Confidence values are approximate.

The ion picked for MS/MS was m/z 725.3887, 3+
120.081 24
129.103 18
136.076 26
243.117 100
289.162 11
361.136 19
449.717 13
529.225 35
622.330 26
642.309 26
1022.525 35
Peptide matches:
1) [Carbamidomethyl]-TDSPALVALGAVDTALYAVGGR | 35%
Labelled peaks:
120.081 24 unassigned
129.103 18 unassigned
136.076 26 Y immonium
243.117 100 unassigned
289.162 11 y3
361.136 19 b3
449.717 13 unassigned
529.225 35 b5
622.330 26 y6
642.309 26 b6
1022.525 35 y10

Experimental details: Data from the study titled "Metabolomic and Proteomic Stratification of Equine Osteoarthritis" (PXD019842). This sample is of Equus caballus origin. Recorded for this sample: material: synovial fluid; extract: ProteoMiner depleted. Protease used: trypsin. Tandem mass spectra were obtained on Q Exactive.